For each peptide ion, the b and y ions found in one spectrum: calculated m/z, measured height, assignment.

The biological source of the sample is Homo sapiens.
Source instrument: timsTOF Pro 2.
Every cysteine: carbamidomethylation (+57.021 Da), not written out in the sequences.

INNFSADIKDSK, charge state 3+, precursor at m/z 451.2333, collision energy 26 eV
(228.134 0.55) "b2"
(234.145 0.41) "y2"
(295.679 0.71) "y5^2+"
(342.177 0.41) "b3"
(349.172 0.59) "y3"
(388.711 0.86) "y7^2+"
(432.227 0.56) "y8^2+"
(477.267 0.42) "y4"
(502.264 0.58) "b9^2+"
(505.761 0.67) "y9^2+"
(590.351 0.52) "y5"
(619.804 0.62) "y11^2+"
(705.378 0.49) "y6"
(776.415 1.00) "y7"
(863.447 0.48) "y8"
(1003.521 0.36) "b9"
(1010.515 0.45) "y9"

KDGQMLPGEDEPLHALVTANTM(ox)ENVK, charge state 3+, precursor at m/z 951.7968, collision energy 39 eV
(489.267 0.78) "y4"
(560.250 0.47) "b5"
(673.334 0.43) "b6"
(770.387 0.36) "b7"
(851.393 1.00) "y7"
(915.956 0.24) "b17^2+"
(1023.478 0.39) "y9"
(1059.020 0.77) "b20^2+"
(1122.546 0.50) "y10"
(1213.091 0.85) "y22^2+"
(1235.630 0.61) "y11"
(1306.667 0.51) "y12"
(1363.144 0.65) "y25^2+"

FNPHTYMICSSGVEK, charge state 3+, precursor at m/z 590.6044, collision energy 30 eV
(262.119 0.19) "b2"
(375.224 0.19) "y3"
(383.674 0.19) "y7^2+"
(432.245 0.21) "y4"
(440.216 0.26) "y8^2+"
(446.195 0.26) "b7^2+"
(496.230 0.21) "b4"
(505.736 0.44) "y9^2+"
(519.277 0.09) "y5"
(597.278 0.31) "b5"
(606.309 0.35) "y6"
(706.321 0.29) "y12^2+"
(754.847 0.46) "y13^2+"
(760.341 0.26) "b6"
(766.340 1.00) "y7"
(811.869 0.25) "y14^2+"
(879.424 0.25) "y8"
(891.382 0.35) "b7"
(1004.466 0.18) "b8"
(1010.465 0.22) "y9"
(1164.496 0.23) "b9"

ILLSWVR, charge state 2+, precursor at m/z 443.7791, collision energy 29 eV
(227.175 0.40) "b2"
(274.187 0.44) "y2"
(340.259 0.56) "b3"
(427.292 0.63) "b4"
(460.267 0.34) "y3"
(547.299 0.66) "y4"
(660.383 1.00) "y5"
(773.467 0.38) "y6"

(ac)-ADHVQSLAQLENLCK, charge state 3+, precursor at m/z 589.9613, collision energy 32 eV
(307.143 0.41) "y2"
(366.141 0.66) "b3"
(397.196 0.90) "b7^2+"
(420.228 0.68) "y3"
(432.714 0.21) "b8^2+"
(465.209 0.58) "b4"
(496.743 0.54) "b9^2+"
(534.270 0.47) "y4"
(544.792 0.57) "y9^2+"
(588.308 0.49) "y10^2+"
(593.268 0.74) "b5"
(663.313 0.90) "y5"
(680.300 1.00) "b6"
(776.397 0.54) "y6"
(793.384 0.68) "b7"
(864.421 0.71) "b8"
(904.456 0.71) "y7"
(975.493 0.24) "y8"
(992.480 0.30) "b9"

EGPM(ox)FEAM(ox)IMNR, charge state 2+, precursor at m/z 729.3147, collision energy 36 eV
(284.124 0.15) "b3"
(289.162 0.21) "y2"
(420.202 0.45) "y3"
(431.159 0.21) "b4"
(533.286 0.67) "y4"
(578.228 0.19) "b5"
(680.322 0.85) "y5"
(707.271 0.15) "b6"
(751.359 0.55) "y6"
(778.308 0.20) "b7"
(880.402 1.00) "y7"
(925.343 0.11) "b8"
(1027.470 0.27) "y8"
(1038.427 0.15) "b9"
(1169.468 0.09) "b10"
(1174.505 0.13) "y9"
(1271.558 0.12) "y10"

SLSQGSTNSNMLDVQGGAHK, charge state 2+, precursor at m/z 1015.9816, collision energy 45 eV
(469.252 0.75) "y5"
(597.310 0.75) "y6"
(924.490 1.00) "y9"
(1055.530 0.87) "y10"
(1370.648 0.43) "y13"

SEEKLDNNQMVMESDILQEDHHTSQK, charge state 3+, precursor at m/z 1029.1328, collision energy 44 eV
(463.251 0.80) "y4"
(474.219 0.63) "b4"
(587.304 0.60) "b5"
(600.310 0.66) "y5"
(611.794 1.00) "y10^2+"
(737.369 0.53) "y6"
(769.366 0.64) "y13^2+"
(852.396 0.54) "y7"
(988.951 0.85) "b17^2+"
(1058.475 0.19) "b9"
(1222.581 0.34) "y10"
(1243.544 0.31) "b21^2+"
(1312.074 0.54) "b22^2+"

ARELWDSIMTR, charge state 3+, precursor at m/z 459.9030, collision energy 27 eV
(407.207 0.63) "y3"
(470.272 0.57) "b4"
(520.291 0.51) "y4"
(607.323 1.00) "y5"
(722.350 0.39) "y6"
(771.378 0.41) "b6"
(858.410 0.39) "b7"

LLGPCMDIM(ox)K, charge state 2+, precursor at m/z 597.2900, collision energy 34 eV
(227.175 0.48) "b2"
(407.232 0.52) "y3"
(522.259 1.00) "y4"
(653.300 0.71) "y5"
(787.348 0.51) "b7"
(813.330 0.42) "y6"
(900.432 0.44) "b8"
(910.383 0.17) "y7"
(967.405 0.56) "y8"
(1080.489 0.44) "y9"

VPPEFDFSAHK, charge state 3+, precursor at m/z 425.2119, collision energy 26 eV
(284.172 0.86) "y2"
(423.224 0.62) "b4"
(442.241 0.32) "y4"
(539.254 0.76) "y9^2+"
(570.292 0.45) "b5"
(587.780 1.00) "y10^2+"
(589.309 0.48) "y5"
(685.319 0.48) "b6"
(704.336 0.51) "y6"
(851.405 0.41) "y7"
(980.447 0.69) "y8"

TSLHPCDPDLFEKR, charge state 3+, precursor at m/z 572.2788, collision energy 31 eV
(346.708 0.74) "y5^2+"
(406.174 0.58) "b7^2+"
(432.257 0.50) "y3"
(439.230 0.35) "b4"
(452.748 0.43) "y7^2+"
(510.261 0.37) "y8^2+"
(512.214 0.57) "b9^2+"
(579.325 1.00) "y4"
(638.803 0.92) "y10^2+"
(642.290 0.37) "b11^2+"
(692.409 0.45) "y5"
(696.313 0.45) "b6"
(763.875 0.23) "y12^2+"
(807.391 0.48) "y13^2+"
(807.436 0.44) "y6"
(811.340 0.40) "b7"
(904.489 0.22) "y7"
(1019.516 0.25) "y8"
(1023.420 0.23) "b9"
(1136.504 0.52) "b10"
(1179.546 0.16) "y9"
(1276.599 0.16) "y10"

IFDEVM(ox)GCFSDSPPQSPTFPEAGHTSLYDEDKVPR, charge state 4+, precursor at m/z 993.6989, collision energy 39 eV
(376.187 0.60) "b3"
(505.229 1.00) "b4"
(604.298 0.54) "b5"
(730.362 0.58) "y12^2+"
(751.333 0.22) "b6"
(858.432 0.64) "y7"
(968.385 0.48) "b8"
(1080.024 0.45) "y19^2+"
(1123.540 0.11) "y20^2+"
(1187.569 0.60) "y21^2+"
(1236.095 0.55) "y22^2+"
(1328.138 0.70) "y24^2+"
(1404.545 0.45) "b12"

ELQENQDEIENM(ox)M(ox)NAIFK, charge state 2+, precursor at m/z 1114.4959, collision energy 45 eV
(294.181 1.00) "y2"
(407.265 0.51) "y3"
(739.381 0.47) "y6"
(742.337 0.35) "b6"
(986.406 0.43) "b8"
(1099.490 0.52) "b9"
(1129.502 0.66) "y9"